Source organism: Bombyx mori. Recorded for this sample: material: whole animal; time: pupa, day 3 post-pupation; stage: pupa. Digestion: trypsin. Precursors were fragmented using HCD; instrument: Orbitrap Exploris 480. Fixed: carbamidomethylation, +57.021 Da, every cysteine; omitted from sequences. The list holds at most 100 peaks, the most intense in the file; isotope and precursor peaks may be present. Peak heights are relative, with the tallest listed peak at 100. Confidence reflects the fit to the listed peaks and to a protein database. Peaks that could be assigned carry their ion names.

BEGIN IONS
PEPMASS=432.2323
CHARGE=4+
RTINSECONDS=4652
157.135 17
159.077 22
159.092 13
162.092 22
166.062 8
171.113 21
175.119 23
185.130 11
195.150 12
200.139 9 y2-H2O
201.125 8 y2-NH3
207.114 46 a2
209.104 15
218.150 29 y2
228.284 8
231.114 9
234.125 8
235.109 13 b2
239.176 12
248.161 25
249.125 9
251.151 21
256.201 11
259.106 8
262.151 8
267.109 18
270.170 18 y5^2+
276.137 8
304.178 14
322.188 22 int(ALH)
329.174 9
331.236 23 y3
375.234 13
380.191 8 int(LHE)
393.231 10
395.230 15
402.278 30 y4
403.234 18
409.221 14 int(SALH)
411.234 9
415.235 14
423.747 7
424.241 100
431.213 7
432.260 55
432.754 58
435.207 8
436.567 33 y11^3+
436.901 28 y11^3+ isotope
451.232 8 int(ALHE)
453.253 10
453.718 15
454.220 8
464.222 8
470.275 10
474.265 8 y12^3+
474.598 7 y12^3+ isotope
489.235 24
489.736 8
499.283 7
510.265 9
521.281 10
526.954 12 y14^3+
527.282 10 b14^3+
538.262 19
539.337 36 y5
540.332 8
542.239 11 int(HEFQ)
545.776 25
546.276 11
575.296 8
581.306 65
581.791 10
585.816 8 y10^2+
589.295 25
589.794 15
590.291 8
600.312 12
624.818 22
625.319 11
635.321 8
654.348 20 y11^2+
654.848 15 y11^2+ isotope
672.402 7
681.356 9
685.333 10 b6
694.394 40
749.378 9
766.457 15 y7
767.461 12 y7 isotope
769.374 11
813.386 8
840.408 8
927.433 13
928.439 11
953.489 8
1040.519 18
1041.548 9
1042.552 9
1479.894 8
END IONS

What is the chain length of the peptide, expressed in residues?
Its length is 15 residues.

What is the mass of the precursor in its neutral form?
It is 1724.900 Da, since (m/z − 1.00728) × 4 gives that value.

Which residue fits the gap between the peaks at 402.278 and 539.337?
The match is histidine (H): gap 137.059, residue mass 137.059.

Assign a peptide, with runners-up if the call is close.
FSALHEFQNLHALAK
Reliability: 0.99
Runners-up: -

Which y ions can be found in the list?
y2, y3, y4, y5, y7, y10, y11, y12 and y14.